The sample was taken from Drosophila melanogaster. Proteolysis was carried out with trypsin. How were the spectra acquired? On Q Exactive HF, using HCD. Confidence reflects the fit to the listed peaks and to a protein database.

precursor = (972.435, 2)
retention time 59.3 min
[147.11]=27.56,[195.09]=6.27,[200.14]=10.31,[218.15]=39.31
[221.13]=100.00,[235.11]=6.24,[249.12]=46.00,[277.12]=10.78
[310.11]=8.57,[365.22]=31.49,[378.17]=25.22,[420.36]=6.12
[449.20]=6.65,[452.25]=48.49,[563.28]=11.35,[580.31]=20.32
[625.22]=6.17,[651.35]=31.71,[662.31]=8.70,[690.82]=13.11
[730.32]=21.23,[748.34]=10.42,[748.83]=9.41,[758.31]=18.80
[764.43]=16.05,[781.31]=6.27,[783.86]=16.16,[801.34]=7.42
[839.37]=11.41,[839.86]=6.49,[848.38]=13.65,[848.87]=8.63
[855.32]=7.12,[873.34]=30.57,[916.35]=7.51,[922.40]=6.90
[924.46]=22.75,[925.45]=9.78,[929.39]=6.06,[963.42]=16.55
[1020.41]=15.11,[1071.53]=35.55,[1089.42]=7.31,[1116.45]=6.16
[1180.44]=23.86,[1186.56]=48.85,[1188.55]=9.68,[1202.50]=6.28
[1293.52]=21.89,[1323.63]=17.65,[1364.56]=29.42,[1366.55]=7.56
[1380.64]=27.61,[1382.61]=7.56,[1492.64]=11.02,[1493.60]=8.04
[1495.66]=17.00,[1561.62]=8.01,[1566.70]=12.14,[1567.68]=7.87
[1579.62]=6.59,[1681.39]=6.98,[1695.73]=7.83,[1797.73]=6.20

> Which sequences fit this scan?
{"TFEADGHDFC[Carbamidomethyl]LAQSFAK": "confident"}

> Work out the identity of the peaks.
y_1 at 147.11 | internal GH at 195.09 | y_2-H2O at 200.14 | y_2 at 218.15 | a_2 at 221.13 | internal SF at 235.11 | b_2 at 249.12 | internal FE at 277.12 | internal DGH at 310.11 | y_3 at 365.22 | b_3 at 378.17 | b_4 at 449.20 | y_4 at 452.25 | y_5-NH3 at 563.28 | y_5 at 580.31 | y_6 at 651.35 | y_11++ at 662.31 | y_12++ at 690.82 | a_7 at 730.32 | y_13++ at 748.34 | b_7 at 758.31 | y_7 at 764.43 | b_14-H2O++ at 781.31 | y_14++ at 783.86 | y_15-H2O++ at 839.37 | y_15-NH3++ at 839.86 | y_15++ at 848.38 | b_8-H2O at 855.32 | b_8 at 873.34 | y_8 at 924.46 | precursor-H2O++ at 963.42 | b_9 at 1020.41 | y_9 at 1071.53 | b_10 at 1180.44 | y_10 at 1186.56 | b_11 at 1293.52 | y_11 at 1323.63 | b_12 at 1364.56 | y_12 at 1380.64 | y_13 at 1495.66 | y_14 at 1566.70 | y_15 at 1695.73 | b_16 at 1797.73

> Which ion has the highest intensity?
m/z 221.13 is assigned as a_2, that is, the first 2 residues (TF), charge 1+, minus CO.

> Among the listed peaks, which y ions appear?
y1, y2, y3, y4, y5, y6, y7, y8, y9, y10, y11, y12, y13, y14 and y15.

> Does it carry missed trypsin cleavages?
No.

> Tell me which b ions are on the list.
b2, b3, b4, b7, b8, b9, b10, b11, b12 and b16.